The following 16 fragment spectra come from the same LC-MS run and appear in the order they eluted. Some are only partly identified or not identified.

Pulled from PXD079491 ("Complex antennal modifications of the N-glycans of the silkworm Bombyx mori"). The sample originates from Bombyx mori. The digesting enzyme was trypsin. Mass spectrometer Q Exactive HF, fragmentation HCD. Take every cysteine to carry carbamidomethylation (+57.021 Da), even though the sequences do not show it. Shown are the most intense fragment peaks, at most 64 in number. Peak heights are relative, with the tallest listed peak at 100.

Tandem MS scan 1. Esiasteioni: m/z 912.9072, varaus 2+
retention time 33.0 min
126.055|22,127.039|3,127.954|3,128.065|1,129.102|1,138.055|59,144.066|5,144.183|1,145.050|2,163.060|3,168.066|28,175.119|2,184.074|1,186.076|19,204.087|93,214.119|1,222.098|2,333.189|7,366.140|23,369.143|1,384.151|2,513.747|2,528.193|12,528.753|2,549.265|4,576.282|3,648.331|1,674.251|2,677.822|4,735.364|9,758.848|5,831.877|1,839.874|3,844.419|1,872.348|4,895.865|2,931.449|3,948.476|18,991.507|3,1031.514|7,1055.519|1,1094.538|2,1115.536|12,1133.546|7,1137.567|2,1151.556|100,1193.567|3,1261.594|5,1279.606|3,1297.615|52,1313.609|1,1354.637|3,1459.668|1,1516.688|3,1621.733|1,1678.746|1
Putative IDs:
1) N[+876.3223]VSVTDTGR: strong, 90%
Theoretical neutral mass: 1823.7895 Da; Mass error: +5.7 ppm; Share of listed intensity explained: 81%; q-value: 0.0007
Peak assignments:
* 138.055 = HexNAc fragment oxonium
* 144.066 = HexNAc fragment oxonium
* 168.066 = HexNAc-2H2O oxonium
* 175.119 = y1
* 186.076 = HexNAc-H2O oxonium
* 204.087 = HexNAc oxonium
* 214.119 = b2
* 333.189 = y3
* 366.140 = HexHexNAc oxonium
* 528.193 = Hex2HexNAc oxonium
* 549.265 = y5
* 576.282 = Y1 2+
* 648.331 = y6
* 677.822 = Y2 2+
* 735.364 = y7
* 758.848 = Y3 2+
* 839.874 = Y4 2+
* 948.476 = Y0
* 1151.556 = Y1
* 1297.615 = Y1+Fuc
* 1354.637 = Y2
* 1516.688 = Y3
* 1678.746 = Y4

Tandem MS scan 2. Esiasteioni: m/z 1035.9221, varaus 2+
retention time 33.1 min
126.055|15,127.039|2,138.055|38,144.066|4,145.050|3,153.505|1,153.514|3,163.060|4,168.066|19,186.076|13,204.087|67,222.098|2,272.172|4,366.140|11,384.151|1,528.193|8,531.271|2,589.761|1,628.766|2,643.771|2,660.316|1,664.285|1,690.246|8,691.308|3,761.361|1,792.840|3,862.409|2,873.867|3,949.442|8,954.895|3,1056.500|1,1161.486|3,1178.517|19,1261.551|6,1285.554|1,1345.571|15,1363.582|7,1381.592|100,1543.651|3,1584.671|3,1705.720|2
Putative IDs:
1) N[+892.3172]DSTTECVPR: strong, 90%
Theoretical neutral mass: 2069.8206 Da; Mass error: +4.4 ppm; Share of listed intensity explained: 79%; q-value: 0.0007
Peak assignments:
* 138.055 = HexNAc fragment oxonium
* 144.066 = HexNAc fragment oxonium
* 168.066 = HexNAc-2H2O oxonium
* 186.076 = HexNAc-H2O oxonium
* 204.087 = HexNAc oxonium
* 272.172 = y2
* 366.140 = HexHexNAc oxonium
* 528.193 = Hex2HexNAc oxonium
* 531.271 = y4
* 589.761 = Y0 2+
* 660.316 = y5
* 761.361 = y6
* 792.840 = Y2 2+
* 862.409 = y7
* 873.867 = Y3 2+
* 949.442 = y8
* 954.895 = Y4 2+
* 1178.517 = Y0
* 1381.592 = Y1
* 1584.671 = Y2

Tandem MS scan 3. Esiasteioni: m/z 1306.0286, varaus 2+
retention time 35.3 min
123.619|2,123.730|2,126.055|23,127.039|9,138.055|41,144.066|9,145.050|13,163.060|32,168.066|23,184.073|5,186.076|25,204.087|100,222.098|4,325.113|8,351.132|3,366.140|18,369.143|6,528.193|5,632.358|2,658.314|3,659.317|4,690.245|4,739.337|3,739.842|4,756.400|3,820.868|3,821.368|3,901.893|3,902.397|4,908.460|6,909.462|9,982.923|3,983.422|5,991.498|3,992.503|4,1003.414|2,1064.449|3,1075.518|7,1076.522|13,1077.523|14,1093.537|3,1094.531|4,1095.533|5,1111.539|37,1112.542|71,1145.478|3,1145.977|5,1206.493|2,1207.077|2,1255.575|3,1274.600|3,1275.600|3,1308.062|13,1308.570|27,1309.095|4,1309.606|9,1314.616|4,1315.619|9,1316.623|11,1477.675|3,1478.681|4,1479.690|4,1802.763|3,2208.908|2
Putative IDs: no confident match

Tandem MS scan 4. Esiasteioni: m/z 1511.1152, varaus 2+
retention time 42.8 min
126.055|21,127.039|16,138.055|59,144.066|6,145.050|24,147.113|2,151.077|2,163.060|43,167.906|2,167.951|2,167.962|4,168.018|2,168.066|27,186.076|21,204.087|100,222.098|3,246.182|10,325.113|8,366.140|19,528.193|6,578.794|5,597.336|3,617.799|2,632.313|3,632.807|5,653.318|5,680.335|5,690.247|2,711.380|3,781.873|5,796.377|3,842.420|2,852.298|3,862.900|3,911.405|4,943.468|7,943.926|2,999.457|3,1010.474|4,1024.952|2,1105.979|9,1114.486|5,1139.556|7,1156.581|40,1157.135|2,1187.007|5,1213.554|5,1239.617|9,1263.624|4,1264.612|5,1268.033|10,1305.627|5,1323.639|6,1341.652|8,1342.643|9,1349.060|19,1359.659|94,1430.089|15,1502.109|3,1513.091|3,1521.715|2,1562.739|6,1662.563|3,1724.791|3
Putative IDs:
1) N[+1864.6342]VTMNHVDVK: strong, 90%
Theoretical neutral mass: 3020.2048 Da; Mass error: +3.7 ppm; Share of listed intensity explained: 61%; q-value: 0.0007
Peak assignments:
* 138.055 = HexNAc fragment oxonium
* 144.066 = HexNAc fragment oxonium
* 147.113 = y1
* 168.066 = HexNAc-2H2O oxonium
* 186.076 = HexNAc-H2O oxonium
* 204.087 = HexNAc oxonium
* 246.182 = y2
* 366.140 = HexHexNAc oxonium
* 528.193 = Hex2HexNAc oxonium
* 578.794 = Y0 2+
* 597.336 = y5
* 680.335 = Y1 2+
* 711.380 = y6
* 781.873 = Y2 2+
* 796.377 = b7
* 842.420 = y7
* 862.900 = Y3 2+
* 911.405 = b8
* 943.468 = y8
* 943.926 = Y4 2+
* 1010.474 = b9
* 1024.952 = Y5 2+
* 1156.581 = Y0
* 1359.659 = Y1
* 1562.739 = Y2
* 1724.791 = Y3

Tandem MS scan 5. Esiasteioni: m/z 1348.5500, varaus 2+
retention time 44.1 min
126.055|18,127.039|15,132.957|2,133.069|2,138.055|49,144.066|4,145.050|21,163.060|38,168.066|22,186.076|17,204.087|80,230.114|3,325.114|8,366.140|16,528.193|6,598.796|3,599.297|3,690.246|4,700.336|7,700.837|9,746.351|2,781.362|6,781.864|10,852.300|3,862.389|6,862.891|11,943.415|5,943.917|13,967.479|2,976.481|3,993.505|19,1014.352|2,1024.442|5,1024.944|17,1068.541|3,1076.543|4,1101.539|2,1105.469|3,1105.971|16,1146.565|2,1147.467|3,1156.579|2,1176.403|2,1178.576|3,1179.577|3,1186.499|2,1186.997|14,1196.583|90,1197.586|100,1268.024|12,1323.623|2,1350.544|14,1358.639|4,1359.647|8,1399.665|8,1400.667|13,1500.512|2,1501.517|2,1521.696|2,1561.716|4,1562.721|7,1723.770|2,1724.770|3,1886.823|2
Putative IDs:
1) TQSALN[+1702.5813]MTK: strong, 90%
Theoretical neutral mass: 2695.0774 Da; Mass error: +3.0 ppm; Share of listed intensity explained: 66%; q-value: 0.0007
Peak assignments:
* 138.055 = HexNAc fragment oxonium
* 144.066 = HexNAc fragment oxonium
* 168.066 = HexNAc-2H2O oxonium
* 186.076 = HexNAc-H2O oxonium
* 204.087 = HexNAc oxonium
* 230.114 = b2
* 366.140 = HexHexNAc oxonium
* 528.193 = Hex2HexNAc oxonium
* 598.796 = Y1 2+
* 599.297 = Y1 2+ iso1
* 700.336 = Y2 2+
* 700.837 = Y2 2+ iso1
* 746.351 = b7
* 781.362 = Y3 2+
* 781.864 = Y3 2+ iso1
* 862.389 = Y4 2+
* 862.891 = Y4 2+ iso1
* 943.415 = Y5 2+
* 993.505 = Y0
* 1196.583 = Y1
* 1197.586 = Y1 iso1
* 1399.665 = Y2
* 1400.667 = Y2 iso1
* 1561.716 = Y3
* 1562.721 = Y3 iso1
* 1723.770 = Y4
* 1724.770 = Y4 iso1

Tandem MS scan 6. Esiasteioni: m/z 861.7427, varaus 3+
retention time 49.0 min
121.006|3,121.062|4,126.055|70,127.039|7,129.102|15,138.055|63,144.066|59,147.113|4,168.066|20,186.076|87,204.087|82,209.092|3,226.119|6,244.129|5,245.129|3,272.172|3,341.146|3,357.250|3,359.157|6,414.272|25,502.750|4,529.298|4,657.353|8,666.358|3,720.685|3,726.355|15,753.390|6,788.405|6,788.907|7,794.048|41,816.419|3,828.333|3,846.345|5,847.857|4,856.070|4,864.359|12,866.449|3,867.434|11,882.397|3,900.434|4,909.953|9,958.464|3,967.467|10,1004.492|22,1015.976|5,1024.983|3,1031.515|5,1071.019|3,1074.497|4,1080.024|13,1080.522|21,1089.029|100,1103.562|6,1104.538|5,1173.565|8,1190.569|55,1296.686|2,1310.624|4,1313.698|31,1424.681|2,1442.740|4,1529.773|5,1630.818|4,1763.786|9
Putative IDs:
1) DKDSTTSEPLVHNSHDGPLK and O-linked sugar of composition HexNAc2 (+406.159 Da), position not fixed by the fragments: strong, 90%
Peak assignments:
* 129.102 = y1-H2O
* 138.055 = HexNAc fragment oxonium
* 144.066 = HexNAc fragment oxonium
* 147.113 = y1
* 168.066 = HexNAc-2H2O oxonium
* 186.076 = HexNAc-H2O oxonium
* 204.087 = HexNAc oxonium
* 226.119 = b2-H2O
* 244.129 = b2
* 341.146 = b3-H2O
* 357.250 = y3
* 359.157 = b3
* 414.272 = y4
* 502.750 = y9 2+
* 529.298 = y5
* 657.353 = y12 2+
* 666.358 = y6
* 726.355 = Y0 3+
* 753.390 = y7
* 794.048 = Y1 3+
* 846.345 = b8-H2O
* 864.359 = b8
* 867.434 = y8
* 882.397 = b16 2+
* 909.953 = y17 2+
* 958.464 = y18-H2O 2+
* 967.467 = y18 2+
* 1004.492 = y9
* 1015.976 = b19 2+
* 1031.515 = y19 2+
* 1074.497 = b10
* 1089.029 = Y0 2+
* 1103.562 = y10
* 1173.565 = b11
* 1190.569 = Y1 2+
* 1310.624 = b12
* 1313.698 = y12
* 1442.740 = y13
* 1529.773 = y14
* 1630.818 = y15
* 1763.786 = b16

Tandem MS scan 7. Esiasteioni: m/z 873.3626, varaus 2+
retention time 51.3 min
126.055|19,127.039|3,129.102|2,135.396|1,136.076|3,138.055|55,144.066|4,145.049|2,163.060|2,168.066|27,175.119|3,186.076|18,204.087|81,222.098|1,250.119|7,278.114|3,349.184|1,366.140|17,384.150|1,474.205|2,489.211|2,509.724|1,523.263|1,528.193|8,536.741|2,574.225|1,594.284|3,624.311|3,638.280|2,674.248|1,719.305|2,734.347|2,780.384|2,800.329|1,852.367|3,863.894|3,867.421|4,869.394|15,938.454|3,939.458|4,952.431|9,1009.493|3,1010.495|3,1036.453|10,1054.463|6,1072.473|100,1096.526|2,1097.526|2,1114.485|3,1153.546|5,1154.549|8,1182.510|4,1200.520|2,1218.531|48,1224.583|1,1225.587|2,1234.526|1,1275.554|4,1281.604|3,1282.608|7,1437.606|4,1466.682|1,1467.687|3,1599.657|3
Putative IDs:
1) N[+876.3223]MTSNFR: strong, 90%
Theoretical neutral mass: 1744.7084 Da; Mass error: +1.3 ppm; Share of listed intensity explained: 72%; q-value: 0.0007
Peak assignments:
* 138.055 = HexNAc fragment oxonium
* 144.066 = HexNAc fragment oxonium
* 168.066 = HexNAc-2H2O oxonium
* 175.119 = y1
* 186.076 = HexNAc-H2O oxonium
* 204.087 = HexNAc oxonium
* 366.140 = HexHexNAc oxonium
* 523.263 = y4
* 528.193 = Hex2HexNAc oxonium
* 536.741 = Y1 2+
* 624.311 = y5
* 638.280 = Y2 2+
* 719.305 = Y3 2+
* 800.329 = Y4 2+
* 869.394 = Y0
* 1072.473 = Y1
* 1218.531 = Y1+Fuc
* 1275.554 = Y2
* 1437.606 = Y3
* 1599.657 = Y4

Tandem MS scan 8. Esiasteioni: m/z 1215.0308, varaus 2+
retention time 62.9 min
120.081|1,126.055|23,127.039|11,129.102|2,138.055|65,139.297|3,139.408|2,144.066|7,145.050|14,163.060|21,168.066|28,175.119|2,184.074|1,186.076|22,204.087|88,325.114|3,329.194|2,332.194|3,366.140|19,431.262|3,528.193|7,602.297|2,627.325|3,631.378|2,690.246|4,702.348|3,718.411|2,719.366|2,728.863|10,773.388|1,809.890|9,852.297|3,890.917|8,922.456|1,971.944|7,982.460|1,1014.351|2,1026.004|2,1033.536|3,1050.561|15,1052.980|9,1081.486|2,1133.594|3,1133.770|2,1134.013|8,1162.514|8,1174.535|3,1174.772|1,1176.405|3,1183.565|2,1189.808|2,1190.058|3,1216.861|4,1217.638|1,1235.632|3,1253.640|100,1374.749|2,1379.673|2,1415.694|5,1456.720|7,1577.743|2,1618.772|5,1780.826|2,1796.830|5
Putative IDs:
1) AFNSSLVANK with an N-glycan of about 1378 Da, composition not settled: strong, 90%
Peak assignments:
* 120.081 = immonium F
* 129.102 = y1-H2O
* 138.055 = HexNAc fragment oxonium
* 144.066 = HexNAc fragment oxonium
* 168.066 = HexNAc-2H2O oxonium
* 186.076 = HexNAc-H2O oxonium
* 204.087 = HexNAc oxonium
* 332.194 = y3
* 366.140 = HexHexNAc oxonium
* 431.262 = y4
* 528.193 = Hex2HexNAc oxonium
* 602.297 = b6-H2O
* 627.325 = Y1 2+
* 631.378 = y6
* 702.348 = b7-NH3
* 718.411 = y7
* 728.863 = Y2 2+
* 773.388 = b8-NH3
* 809.890 = Y3 2+
* 890.917 = Y4 2+
* 971.944 = Y5 2+
* 1050.561 = Y0
* 1253.640 = Y1
* 1456.720 = Y2
* 1618.772 = Y3
* 1780.826 = Y4

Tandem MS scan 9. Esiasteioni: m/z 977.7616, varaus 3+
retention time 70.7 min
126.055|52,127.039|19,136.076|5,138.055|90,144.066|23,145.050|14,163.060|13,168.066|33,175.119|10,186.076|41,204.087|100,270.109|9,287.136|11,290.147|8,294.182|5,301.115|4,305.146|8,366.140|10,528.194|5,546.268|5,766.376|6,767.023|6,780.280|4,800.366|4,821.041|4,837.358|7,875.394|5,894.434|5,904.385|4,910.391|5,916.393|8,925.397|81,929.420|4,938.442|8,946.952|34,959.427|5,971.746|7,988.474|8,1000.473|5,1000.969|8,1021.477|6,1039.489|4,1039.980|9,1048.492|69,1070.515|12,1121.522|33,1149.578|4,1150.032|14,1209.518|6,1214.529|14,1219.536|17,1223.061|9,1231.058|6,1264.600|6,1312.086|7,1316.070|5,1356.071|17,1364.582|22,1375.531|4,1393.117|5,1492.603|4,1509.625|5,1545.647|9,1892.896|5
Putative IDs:
1) N[+1038.3751]YTHIDKQEAFHDFK: strong, 90%
Theoretical neutral mass: 2930.2604 Da; Mass error: +0.9 ppm; Share of listed intensity explained: 54%; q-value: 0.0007
Peak assignments:
* 136.076 = immonium Y
* 138.055 = HexNAc fragment oxonium
* 144.066 = HexNAc fragment oxonium
* 168.066 = HexNAc-2H2O oxonium
* 186.076 = HexNAc-H2O oxonium
* 204.087 = HexNAc oxonium
* 294.182 = y2
* 366.140 = HexHexNAc oxonium
* 528.194 = Hex2HexNAc oxonium
* 546.268 = y4
* 767.023 = Y2 3+
* 800.366 = b13 2+
* 821.041 = Y3 3+
* 946.952 = Y0 2+
* 1021.477 = y8
* 1048.492 = Y1 2+
* 1121.522 = Y1+Fuc 2+
* 1149.578 = y9
* 1150.032 = Y2 2+
* 1223.061 = Y2+Fuc 2+
* 1231.058 = Y3 2+
* 1264.600 = y10
* 1312.086 = Y4 2+
* 1393.117 = Y5 2+
* 1892.896 = Y0

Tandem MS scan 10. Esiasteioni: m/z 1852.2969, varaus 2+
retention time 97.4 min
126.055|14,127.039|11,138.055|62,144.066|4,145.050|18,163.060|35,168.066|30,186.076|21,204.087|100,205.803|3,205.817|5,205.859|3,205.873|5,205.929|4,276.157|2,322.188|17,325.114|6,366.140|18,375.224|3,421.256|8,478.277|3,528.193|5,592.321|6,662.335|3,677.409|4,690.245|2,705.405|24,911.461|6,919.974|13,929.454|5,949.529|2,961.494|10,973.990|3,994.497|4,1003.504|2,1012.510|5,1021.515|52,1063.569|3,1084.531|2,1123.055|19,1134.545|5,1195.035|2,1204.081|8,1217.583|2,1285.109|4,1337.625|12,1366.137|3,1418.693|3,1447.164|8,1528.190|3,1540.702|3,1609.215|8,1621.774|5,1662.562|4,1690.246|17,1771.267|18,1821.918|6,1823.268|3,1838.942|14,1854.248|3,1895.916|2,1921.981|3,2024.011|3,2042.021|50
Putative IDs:
1) AIHVGNLPFNN[+1864.6342]GTEVEK: strong, 90%
Theoretical neutral mass: 3702.5664 Da; Mass error: +3.5 ppm; Share of listed intensity explained: 66%; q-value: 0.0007
Peak assignments:
* 138.055 = HexNAc fragment oxonium
* 144.066 = HexNAc fragment oxonium
* 168.066 = HexNAc-2H2O oxonium
* 186.076 = HexNAc-H2O oxonium
* 204.087 = HexNAc oxonium
* 276.157 = y2
* 322.188 = b3
* 366.140 = HexHexNAc oxonium
* 375.224 = y3
* 421.256 = b4
* 478.277 = b5
* 528.193 = Hex2HexNAc oxonium
* 592.321 = b6
* 662.335 = y6
* 677.409 = a7
* 705.405 = b7
* 919.974 = Y0 2+
* 949.529 = b9
* 1021.515 = Y1 2+
* 1063.569 = b10
* 1123.055 = Y2 2+
* 1134.545 = y10
* 1204.081 = Y3 2+
* 1285.109 = Y4 2+
* 1366.137 = Y5 2+
* 1418.693 = y13
* 1838.942 = Y0
* 2042.021 = Y1

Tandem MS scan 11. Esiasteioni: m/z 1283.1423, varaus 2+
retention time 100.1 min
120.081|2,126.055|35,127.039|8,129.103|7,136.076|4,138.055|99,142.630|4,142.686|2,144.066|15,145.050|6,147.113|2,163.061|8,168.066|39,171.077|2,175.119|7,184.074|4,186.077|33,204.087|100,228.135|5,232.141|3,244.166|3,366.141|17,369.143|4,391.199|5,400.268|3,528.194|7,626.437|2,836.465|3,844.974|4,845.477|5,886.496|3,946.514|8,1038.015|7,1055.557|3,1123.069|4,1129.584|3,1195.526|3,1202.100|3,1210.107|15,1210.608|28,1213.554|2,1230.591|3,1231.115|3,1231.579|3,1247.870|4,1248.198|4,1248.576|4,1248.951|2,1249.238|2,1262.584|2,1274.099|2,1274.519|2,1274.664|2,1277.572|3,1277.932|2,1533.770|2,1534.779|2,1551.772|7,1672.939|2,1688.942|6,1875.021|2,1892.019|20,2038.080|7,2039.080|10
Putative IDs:
1) LNYISNQTELLRPK plus an N-glycan near 876 Da; its composition is open: strong, 90%
Peak assignments:
* 129.103 = y1-H2O
* 136.076 = immonium Y
* 138.055 = HexNAc fragment oxonium
* 144.066 = HexNAc fragment oxonium
* 147.113 = y1
* 168.066 = HexNAc-2H2O oxonium
* 186.077 = HexNAc-H2O oxonium
* 204.087 = HexNAc oxonium
* 228.135 = b2
* 244.166 = y2
* 366.141 = HexHexNAc oxonium
* 391.199 = b3
* 400.268 = y3
* 528.194 = Hex2HexNAc oxonium
* 626.437 = y5
* 844.974 = Y0 2+
* 845.477 = Y0 2+ iso1
* 946.514 = Y1 2+
* 1210.107 = Y4 2+
* 1210.608 = Y4 2+ iso1
* 1688.942 = Y0
* 1892.019 = Y1
* 2038.080 = Y1+Fuc
* 2039.080 = Y1+Fuc iso1

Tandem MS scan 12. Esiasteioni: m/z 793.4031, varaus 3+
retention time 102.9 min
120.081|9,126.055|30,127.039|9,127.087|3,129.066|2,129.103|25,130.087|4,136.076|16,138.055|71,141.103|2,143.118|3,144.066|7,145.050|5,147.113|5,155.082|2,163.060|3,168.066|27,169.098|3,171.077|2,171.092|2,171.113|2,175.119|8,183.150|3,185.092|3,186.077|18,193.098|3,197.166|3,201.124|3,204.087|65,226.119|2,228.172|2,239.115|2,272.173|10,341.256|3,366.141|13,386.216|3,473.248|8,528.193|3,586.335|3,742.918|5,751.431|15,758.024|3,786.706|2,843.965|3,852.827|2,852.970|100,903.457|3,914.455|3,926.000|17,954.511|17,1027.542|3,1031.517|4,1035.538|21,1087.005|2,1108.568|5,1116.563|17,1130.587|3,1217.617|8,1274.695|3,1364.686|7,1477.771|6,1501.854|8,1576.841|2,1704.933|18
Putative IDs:
1) KVLFSVQNISNPR plus an N-glycan near 876 Da; its composition is open: strong, 90%
Peak assignments:
* 120.081 = immonium F
* 138.055 = HexNAc fragment oxonium
* 144.066 = HexNAc fragment oxonium
* 168.066 = HexNAc-2H2O oxonium
* 175.119 = y1
* 186.077 = HexNAc-H2O oxonium
* 201.124 = int IS
* 204.087 = HexNAc oxonium
* 228.172 = b2
* 272.173 = y2
* 341.256 = b3
* 366.141 = HexHexNAc oxonium
* 386.216 = y3
* 473.248 = y4
* 528.193 = Hex2HexNAc oxonium
* 586.335 = y5
* 751.431 = Y0 2+
* 852.970 = Y1 2+
* 926.000 = Y1+Fuc 2+
* 954.511 = Y2 2+
* 1027.542 = Y2+Fuc 2+
* 1035.538 = Y3 2+
* 1116.563 = Y4 2+
* 1274.695 = y11
* 1501.854 = Y0
* 1704.933 = Y1

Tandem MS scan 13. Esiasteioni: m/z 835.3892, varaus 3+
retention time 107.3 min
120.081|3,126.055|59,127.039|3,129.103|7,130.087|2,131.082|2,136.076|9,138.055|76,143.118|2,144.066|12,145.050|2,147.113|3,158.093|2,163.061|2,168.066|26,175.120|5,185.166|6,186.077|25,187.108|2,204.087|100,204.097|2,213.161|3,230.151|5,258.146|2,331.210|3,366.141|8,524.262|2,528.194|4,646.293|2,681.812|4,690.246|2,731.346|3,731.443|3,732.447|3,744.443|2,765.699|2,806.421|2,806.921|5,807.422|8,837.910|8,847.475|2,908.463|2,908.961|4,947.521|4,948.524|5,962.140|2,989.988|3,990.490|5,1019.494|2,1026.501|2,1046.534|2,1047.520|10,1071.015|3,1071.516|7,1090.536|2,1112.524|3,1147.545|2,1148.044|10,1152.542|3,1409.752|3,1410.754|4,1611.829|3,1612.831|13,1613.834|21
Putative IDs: unknown

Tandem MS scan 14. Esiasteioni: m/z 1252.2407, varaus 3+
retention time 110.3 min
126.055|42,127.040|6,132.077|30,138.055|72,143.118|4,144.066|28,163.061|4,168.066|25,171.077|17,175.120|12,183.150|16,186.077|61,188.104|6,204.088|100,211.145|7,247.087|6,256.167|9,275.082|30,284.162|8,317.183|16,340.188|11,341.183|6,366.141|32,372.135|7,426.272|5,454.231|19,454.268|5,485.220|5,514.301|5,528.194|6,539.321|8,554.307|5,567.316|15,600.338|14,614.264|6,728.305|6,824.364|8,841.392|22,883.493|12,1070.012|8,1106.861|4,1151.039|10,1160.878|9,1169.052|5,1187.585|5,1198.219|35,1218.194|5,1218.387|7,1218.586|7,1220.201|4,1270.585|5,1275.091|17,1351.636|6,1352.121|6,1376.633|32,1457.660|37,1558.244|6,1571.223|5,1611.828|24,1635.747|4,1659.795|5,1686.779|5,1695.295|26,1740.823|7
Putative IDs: unknown

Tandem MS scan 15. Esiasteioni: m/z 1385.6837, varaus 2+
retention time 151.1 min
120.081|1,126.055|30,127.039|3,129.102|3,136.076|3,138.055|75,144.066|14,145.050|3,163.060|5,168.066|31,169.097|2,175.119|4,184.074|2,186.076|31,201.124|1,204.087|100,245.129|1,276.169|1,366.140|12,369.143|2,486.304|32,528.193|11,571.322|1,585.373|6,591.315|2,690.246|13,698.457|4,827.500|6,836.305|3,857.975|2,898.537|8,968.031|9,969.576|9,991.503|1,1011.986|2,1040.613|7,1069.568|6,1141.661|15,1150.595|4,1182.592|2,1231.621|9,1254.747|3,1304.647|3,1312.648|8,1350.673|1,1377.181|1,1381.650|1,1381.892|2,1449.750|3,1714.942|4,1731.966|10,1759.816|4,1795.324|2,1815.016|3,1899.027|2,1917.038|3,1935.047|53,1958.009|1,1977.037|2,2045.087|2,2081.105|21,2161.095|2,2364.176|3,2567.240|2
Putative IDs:
1) VTYNITAAAELVPLTR plus an N-glycan near 1038 Da; its composition is open: strong, 90%
Peak assignments:
* 136.076 = immonium Y
* 138.055 = HexNAc fragment oxonium
* 144.066 = HexNAc fragment oxonium
* 168.066 = HexNAc-2H2O oxonium
* 175.119 = y1
* 186.076 = HexNAc-H2O oxonium
* 201.124 = b2
* 204.087 = HexNAc oxonium
* 276.169 = y2
* 366.140 = HexHexNAc oxonium
* 486.304 = y4
* 528.193 = Hex2HexNAc oxonium
* 585.373 = y5
* 591.315 = b5
* 698.457 = y6
* 827.500 = y7
* 898.537 = y8
* 968.031 = Y1 2+
* 969.576 = y9
* 1040.613 = y10
* 1069.568 = Y2 2+
* 1141.661 = y11
* 1150.595 = Y3 2+
* 1231.621 = Y4 2+
* 1254.747 = y12
* 1312.648 = Y5 2+
* 1731.966 = Y0
* 1935.047 = Y1
* 2081.105 = Y1+Fuc

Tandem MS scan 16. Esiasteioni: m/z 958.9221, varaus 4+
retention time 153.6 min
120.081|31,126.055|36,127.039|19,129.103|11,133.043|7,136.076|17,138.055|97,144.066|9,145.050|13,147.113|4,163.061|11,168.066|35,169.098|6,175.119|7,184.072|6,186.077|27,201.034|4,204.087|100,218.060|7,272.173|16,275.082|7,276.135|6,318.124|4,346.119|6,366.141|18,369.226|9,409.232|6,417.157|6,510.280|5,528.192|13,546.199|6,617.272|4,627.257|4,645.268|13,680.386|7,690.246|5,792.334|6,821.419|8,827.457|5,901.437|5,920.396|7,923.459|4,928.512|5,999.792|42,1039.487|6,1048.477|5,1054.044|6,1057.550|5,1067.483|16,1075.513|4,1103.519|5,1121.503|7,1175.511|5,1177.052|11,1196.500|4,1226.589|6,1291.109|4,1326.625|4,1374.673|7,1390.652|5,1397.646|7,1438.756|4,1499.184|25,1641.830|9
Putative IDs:
1) GCGAAEVFQFECPAVN[+1038.3751]ETFGLTHPR: strong, 90%
Theoretical neutral mass: 3831.6390 Da; Mass error: +5.3 ppm; Share of listed intensity explained: 73%; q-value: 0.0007
Peak assignments:
* 120.081 = immonium F
* 133.043 = immonium C(cam)
* 138.055 = HexNAc fragment oxonium
* 144.066 = HexNAc fragment oxonium
* 168.066 = HexNAc-2H2O oxonium
* 169.098 = int PA
* 175.119 = y1
* 186.077 = HexNAc-H2O oxonium
* 204.087 = HexNAc oxonium
* 218.060 = b2
* 272.173 = y2
* 275.082 = b3
* 276.135 = int FQ
* 318.124 = a4
* 346.119 = b4
* 366.141 = HexHexNAc oxonium
* 409.232 = y3
* 417.157 = b5
* 510.280 = y4
* 528.192 = Hex2HexNAc oxonium
* 546.199 = b6
* 617.272 = a7
* 627.257 = b7-H2O
* 645.268 = b7
* 680.386 = y6
* 792.334 = b8
* 827.457 = y7
* 920.396 = b9
* 928.512 = y8
* 999.792 = Y1 3+
* 1048.477 = Y1+Fuc 3+
* 1057.550 = y9
* 1067.483 = Y2 3+
* 1075.513 = y18 2+
* 1121.503 = Y3 3+
* 1175.511 = Y4 3+
* 1196.500 = b11
* 1397.646 = Y0 2+
* 1438.756 = y13
* 1499.184 = Y1 2+